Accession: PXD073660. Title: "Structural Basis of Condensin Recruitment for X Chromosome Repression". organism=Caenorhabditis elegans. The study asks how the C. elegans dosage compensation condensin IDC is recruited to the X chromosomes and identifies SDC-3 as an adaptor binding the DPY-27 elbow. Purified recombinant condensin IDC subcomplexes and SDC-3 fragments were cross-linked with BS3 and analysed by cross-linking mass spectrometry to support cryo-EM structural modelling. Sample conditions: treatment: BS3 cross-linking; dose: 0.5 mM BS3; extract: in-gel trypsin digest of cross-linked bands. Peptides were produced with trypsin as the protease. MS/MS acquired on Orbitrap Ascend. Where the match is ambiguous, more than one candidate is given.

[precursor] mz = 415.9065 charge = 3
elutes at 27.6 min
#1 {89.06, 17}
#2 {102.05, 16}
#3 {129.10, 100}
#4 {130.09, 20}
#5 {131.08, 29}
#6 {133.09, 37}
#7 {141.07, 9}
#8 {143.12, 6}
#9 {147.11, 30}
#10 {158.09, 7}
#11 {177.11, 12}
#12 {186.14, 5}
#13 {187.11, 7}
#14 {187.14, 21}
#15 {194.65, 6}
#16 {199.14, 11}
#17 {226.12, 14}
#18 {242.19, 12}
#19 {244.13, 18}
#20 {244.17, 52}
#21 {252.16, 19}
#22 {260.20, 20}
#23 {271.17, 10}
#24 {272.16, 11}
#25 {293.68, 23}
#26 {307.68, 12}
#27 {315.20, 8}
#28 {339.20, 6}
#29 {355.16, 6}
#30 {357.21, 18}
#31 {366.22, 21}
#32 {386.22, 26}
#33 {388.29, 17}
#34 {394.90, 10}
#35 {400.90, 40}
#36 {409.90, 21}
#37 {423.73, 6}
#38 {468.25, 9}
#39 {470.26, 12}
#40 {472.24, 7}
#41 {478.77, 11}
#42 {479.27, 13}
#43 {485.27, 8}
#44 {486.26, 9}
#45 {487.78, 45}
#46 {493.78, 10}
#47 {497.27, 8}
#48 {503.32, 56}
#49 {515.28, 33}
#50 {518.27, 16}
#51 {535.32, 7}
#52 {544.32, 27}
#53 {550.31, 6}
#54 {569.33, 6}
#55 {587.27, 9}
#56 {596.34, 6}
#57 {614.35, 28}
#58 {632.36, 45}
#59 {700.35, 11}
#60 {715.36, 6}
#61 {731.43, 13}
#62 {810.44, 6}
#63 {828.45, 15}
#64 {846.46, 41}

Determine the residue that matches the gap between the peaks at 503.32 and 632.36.
The gap amounts to 129.04; the matching residue is glutamate (E) at residue mass 129.04.

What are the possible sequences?
[Carbamidomethyl]-TLKDVEDKIK - 85%

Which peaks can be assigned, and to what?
{"102.05": "imm. E", "129.10": "y1-H2O", "130.09": "y1-NH3", "131.08": "a1", "147.11": "y1", "186.14": "y3-NH3^2+", "194.65": "y3^2+", "242.19": "y2-H2O", "244.13": "internal KD", "244.17": "a2", "252.16": "y4^2+", "260.20": "y2", "272.16": "b2", "307.68": "b5^2+", "357.21": "y6-H2O^2+", "366.22": "y6^2+", "388.29": "y3", "409.90": "prec-H2O^3+", "423.73": "y7^2+", "472.24": "internal KDVE", "478.77": "y8-H2O^2+", "479.27": "y8-NH3^2+", "486.26": "internal EDKI", "487.78": "y8^2+", "497.27": "b4-H2O", "503.32": "y4", "515.28": "b4", "535.32": "y9-H2O^2+", "544.32": "y9^2+", "596.34": "b5-H2O", "614.35": "b5", "632.36": "y5", "731.43": "y6", "828.45": "y7-H2O", "846.46": "y7"}